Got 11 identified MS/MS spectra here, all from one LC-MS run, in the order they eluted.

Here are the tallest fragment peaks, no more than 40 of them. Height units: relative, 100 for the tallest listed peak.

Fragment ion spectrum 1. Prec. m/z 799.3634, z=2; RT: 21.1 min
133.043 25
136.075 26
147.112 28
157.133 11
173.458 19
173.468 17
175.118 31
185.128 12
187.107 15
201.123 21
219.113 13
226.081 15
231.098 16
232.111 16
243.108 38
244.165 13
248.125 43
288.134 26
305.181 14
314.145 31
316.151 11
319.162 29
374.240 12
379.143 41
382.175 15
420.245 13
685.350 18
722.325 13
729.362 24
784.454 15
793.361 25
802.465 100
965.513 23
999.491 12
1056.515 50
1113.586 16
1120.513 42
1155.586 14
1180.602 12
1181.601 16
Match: FAC[+57.0215]VGGNVATNAGGM[+15.9949]R - 0.90
PTMs: carbamidomethylation on C3 and oxidation on M15
Chemical formula: C64H104N22O22S2
Precursor mass error: -0.9 ppm
Explained intensity: 31%
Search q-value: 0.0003
What each peak is: 133.043 = imm. C(cam) | 175.118 = y1 | 219.113 = b2 | 379.143 = b3 | 722.325 = y7 | 729.362 = y8-CH4SO | 793.361 = y8 | 999.491 = y11-CH4SO | 1056.515 = y12-CH4SO | 1120.513 = y12 | 1155.586 = y13-CH4SO

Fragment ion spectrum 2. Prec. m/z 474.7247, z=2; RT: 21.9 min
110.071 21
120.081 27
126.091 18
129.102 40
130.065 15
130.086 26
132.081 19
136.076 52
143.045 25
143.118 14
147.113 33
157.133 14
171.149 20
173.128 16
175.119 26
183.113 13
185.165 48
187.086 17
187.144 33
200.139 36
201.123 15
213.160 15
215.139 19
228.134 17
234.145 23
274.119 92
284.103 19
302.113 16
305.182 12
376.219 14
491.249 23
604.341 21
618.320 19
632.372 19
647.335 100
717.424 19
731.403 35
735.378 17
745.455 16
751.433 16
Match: DWGVDAASK - 0.99
PTMs: none
Chemical formula: C41H61N11O15
Precursor mass error: -0.0 ppm
Explained intensity: 38%
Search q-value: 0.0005
What each peak is: 129.102 = y1-H2O | 130.086 = y1-NH3 | 147.113 = y1 | 234.145 = y2 | 274.119 = a2 | 284.103 = b2-H2O | 302.113 = b2 | 305.182 = y3 | 376.219 = y4 | 491.249 = y5 | 647.335 = y7

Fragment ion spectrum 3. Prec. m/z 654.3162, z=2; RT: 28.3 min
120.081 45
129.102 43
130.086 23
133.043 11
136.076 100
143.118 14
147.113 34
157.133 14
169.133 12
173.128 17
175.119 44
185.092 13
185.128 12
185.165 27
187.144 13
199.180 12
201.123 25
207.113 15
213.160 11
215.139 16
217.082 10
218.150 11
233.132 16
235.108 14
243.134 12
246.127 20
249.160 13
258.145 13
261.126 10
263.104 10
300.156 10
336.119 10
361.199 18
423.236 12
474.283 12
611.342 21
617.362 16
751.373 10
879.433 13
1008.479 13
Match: ADIEQNDVTFR - 0.99
PTMs: none
Chemical formula: C55H86N16O21
Precursor mass error: +1.9 ppm
Explained intensity: 19%
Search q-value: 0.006
What each peak is: 120.081 = imm. F | 175.119 = y1 | 300.156 = b3 | 423.236 = y3 | 751.373 = y6 | 879.433 = y7 | 1008.479 = y8

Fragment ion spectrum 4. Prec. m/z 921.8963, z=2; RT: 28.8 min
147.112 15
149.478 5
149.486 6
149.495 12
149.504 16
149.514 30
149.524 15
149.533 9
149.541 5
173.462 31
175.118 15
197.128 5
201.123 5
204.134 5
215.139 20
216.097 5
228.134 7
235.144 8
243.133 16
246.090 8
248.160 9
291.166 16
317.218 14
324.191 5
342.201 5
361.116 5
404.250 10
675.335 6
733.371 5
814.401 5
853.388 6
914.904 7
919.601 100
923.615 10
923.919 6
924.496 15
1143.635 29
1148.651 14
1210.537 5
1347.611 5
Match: MNYSHEVENMC[+57.0215]TVTK - 0.90
PTMs: carbamidomethylation on C11
Chemical formula: C75H119N21O27S3
Precursor mass error: +1.8 ppm
Explained intensity: 9%
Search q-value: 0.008
What each peak is: 147.112 = y1 | 246.090 = b2 | 248.160 = y2 | 853.388 = y7 | 1210.537 = y10 | 1347.611 = y11

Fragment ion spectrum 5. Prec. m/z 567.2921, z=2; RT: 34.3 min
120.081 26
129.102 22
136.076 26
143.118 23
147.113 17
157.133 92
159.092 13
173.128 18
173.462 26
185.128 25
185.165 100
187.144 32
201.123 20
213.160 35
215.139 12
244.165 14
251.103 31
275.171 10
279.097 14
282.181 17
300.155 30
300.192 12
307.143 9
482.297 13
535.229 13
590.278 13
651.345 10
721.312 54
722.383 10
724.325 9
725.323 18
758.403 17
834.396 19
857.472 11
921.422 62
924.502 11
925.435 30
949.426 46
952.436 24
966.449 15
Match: VISIWNNC[+57.0215]K - 0.99
PTMs: carbamidomethylation on C8
Chemical formula: C50H80N14O14S
Precursor mass error: -0.2 ppm
Explained intensity: 37%
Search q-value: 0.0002
What each peak is: 129.102 = y1-H2O | 147.113 = y1 | 159.092 = imm. W | 185.165 = a2 | 213.160 = b2 | 282.181 = b3-H2O | 300.192 = b3 | 307.143 = y2 | 535.229 = y4 | 721.312 = y5 | 834.396 = y6 | 921.422 = y7

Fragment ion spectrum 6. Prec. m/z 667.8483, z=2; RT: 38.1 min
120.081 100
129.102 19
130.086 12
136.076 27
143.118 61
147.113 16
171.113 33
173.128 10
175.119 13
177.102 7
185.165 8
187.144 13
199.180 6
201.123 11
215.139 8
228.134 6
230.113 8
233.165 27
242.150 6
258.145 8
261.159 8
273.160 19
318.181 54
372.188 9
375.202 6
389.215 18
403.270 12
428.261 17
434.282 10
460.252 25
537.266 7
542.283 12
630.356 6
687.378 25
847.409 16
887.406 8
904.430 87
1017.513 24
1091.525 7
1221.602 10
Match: IGFIGC[+57.0215]GGIANQK - 0.99
PTMs: carbamidomethylation on C6
Chemical formula: C58H95N17O17S
Precursor mass error: +0.6 ppm
Explained intensity: 75%
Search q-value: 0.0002
What each peak is: 120.081 = imm. F | 129.102 = y1-H2O | 130.086 = y1-NH3 | 143.118 = a2 | 147.113 = y1 | 171.113 = b2 | 228.134 = internal GGI | 233.165 = internal FI-CO | 242.150 = internal GIA | 258.145 = y2-NH3 | 261.159 = internal FI | 318.181 = b3 | 372.188 = y3-NH3 | 375.202 = internal GFIG | 389.215 = y3 | 460.252 = y4 | 630.356 = y6 | 687.378 = y7 | 847.409 = y8 | 887.406 = y9-NH3 | 904.430 = y9 | 1017.513 = y10 | 1221.602 = y12

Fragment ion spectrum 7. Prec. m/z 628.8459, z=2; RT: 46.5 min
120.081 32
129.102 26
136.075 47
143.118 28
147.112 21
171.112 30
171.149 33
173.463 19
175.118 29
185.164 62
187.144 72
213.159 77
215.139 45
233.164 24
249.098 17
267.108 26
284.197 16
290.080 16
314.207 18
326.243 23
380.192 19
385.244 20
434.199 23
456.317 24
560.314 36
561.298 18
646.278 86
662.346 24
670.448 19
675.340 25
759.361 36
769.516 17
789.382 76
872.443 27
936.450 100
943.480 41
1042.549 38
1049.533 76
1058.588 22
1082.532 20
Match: TIVALLPDSGDR - 0.99
PTMs: none
Chemical formula: C54H93N15O19
Precursor mass error: +0.0 ppm
Explained intensity: 32%
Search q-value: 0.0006
What each peak is: 175.118 = y1 | 187.144 = a2 | 215.139 = b2 | 284.197 = internal IVA | 314.207 = b3 | 385.244 = b4 | 434.199 = y4 | 646.278 = y6 | 759.361 = y7 | 872.443 = y8 | 943.480 = y9 | 1042.549 = y10
Looks chimeric with: VVC[+57.0215]EVLTPLVK [z=2] - 147.112 = y1 | 456.317 = y4 | 670.448 = y6 | 769.516 = y7 | 1058.588 = y9

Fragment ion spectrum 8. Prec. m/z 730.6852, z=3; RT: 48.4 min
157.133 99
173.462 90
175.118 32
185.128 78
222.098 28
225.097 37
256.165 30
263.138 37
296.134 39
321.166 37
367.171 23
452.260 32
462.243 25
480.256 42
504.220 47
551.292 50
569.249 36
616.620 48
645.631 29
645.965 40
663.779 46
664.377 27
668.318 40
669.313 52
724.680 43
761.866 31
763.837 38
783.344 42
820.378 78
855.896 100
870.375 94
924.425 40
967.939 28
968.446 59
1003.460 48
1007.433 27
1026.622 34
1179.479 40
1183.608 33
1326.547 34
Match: AIASHALSIFGDHSDVYAC[+57.0215]R - 0.99
PTMs: carbamidomethylation on C19
Chemical formula: C95H144N28O30S
Precursor mass error: +0.6 ppm
Explained intensity: 87%
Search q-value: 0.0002
What each peak is: 157.133 = a2 | 175.118 = y1 | 185.128 = b2 | 225.097 = internal SH | 256.165 = b3 | 263.138 = internal VY | 296.134 = internal ASH | 367.171 = internal ASHA | 452.260 = a5 | 462.243 = b5-H2O | 480.256 = b5 | 504.220 = y8^2+ | 551.292 = b6 | 569.249 = y4 | 645.631 = y17^3+ | 645.965 = y17^3+ isotope | 663.779 = y11^2+ | 664.377 = b7 | 668.318 = y5 | 669.313 = y18^3+ | 724.680 = p-H2O^3+ | 761.866 = b15^2+ | 763.837 = y13^2+ | 783.344 = y6 | 820.378 = y14^2+ | 855.896 = y15^2+ | 870.375 = y7 | 924.425 = y16^2+ | 967.939 = y17^2+ | 968.446 = y17^2+ isotope | 1003.460 = y18^2+ | 1007.433 = y8 | 1179.479 = y10 | 1183.608 = b12 | 1326.547 = y11

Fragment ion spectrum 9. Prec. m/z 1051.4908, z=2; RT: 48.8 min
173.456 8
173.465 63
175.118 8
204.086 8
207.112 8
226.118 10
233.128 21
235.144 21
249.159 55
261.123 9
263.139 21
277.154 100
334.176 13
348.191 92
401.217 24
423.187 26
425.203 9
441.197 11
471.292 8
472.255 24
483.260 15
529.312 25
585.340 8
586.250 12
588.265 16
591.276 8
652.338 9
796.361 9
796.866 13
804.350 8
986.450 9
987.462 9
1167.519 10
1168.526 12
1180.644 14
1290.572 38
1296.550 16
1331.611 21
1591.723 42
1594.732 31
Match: LYAYPYSEQAQTVYYDK - 0.90
PTMs: none
Chemical formula: C99H136N20O31
Precursor mass error: -0.5 ppm
Explained intensity: 51%
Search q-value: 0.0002
What each peak is: 233.128 = internal YP-CO | 235.144 = internal VY-CO | 249.159 = a2 | 261.123 = internal YP | 263.139 = internal VY | 277.154 = b2 | 348.191 = b3 | 425.203 = y3 | 588.265 = y4 | 796.361 = y13^2+ | 796.866 = y13^2+ isotope | 1168.526 = b10-H2O | 1331.611 = y11 | 1591.723 = y13

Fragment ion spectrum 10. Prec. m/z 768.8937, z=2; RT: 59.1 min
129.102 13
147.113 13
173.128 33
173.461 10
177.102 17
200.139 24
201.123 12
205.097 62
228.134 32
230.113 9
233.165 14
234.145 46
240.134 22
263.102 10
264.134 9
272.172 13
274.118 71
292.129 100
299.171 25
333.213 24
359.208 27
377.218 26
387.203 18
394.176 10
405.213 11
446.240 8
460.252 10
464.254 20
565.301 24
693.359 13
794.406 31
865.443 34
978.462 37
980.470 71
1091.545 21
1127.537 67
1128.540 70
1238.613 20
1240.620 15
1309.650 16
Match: NLAFIGNFAESPTR - 0.90
PTMs: none
Chemical formula: C69H105N19O21
Precursor mass error: -0.3 ppm
Explained intensity: 17%
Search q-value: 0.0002
What each peak is: 200.139 = a2 | 228.134 = b2 | 299.171 = b3 | 446.240 = b4 | 460.252 = y4 | 978.462 = y9 | 1091.545 = y10 | 1238.613 = y11 | 1309.650 = y12

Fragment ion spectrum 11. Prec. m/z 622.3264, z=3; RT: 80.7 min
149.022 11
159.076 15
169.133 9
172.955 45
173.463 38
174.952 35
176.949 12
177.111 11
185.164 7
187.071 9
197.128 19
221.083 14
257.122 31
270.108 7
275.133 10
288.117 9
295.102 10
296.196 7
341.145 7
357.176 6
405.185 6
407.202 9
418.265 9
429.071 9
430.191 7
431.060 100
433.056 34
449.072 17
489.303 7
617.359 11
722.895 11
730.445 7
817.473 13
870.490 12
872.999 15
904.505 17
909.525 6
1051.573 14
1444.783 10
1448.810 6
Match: DATAAVDAVFSSIQASLAK - 0.99
PTMs: none
Chemical formula: C81H133N21O29
Precursor mass error: -0.2 ppm
Explained intensity: 22%
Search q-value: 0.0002
What each peak is: 159.076 = a2 | 187.071 = b2 | 270.108 = b3-H2O | 288.117 = b3 | 341.145 = b4-H2O | 357.176 = internal AAVD | 418.265 = y4 | 430.191 = b5 | 489.303 = y5 | 617.359 = y6 | 730.445 = y7 | 817.473 = y8 | 904.505 = y9 | 1051.573 = y10

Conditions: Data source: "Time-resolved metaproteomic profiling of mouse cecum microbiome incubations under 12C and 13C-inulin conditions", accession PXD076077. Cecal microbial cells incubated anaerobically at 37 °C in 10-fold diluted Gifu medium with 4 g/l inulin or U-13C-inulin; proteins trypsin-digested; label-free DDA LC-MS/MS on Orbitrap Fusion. The digesting enzyme was trypsin. How were the spectra acquired? On Orbitrap Fusion, using HCD.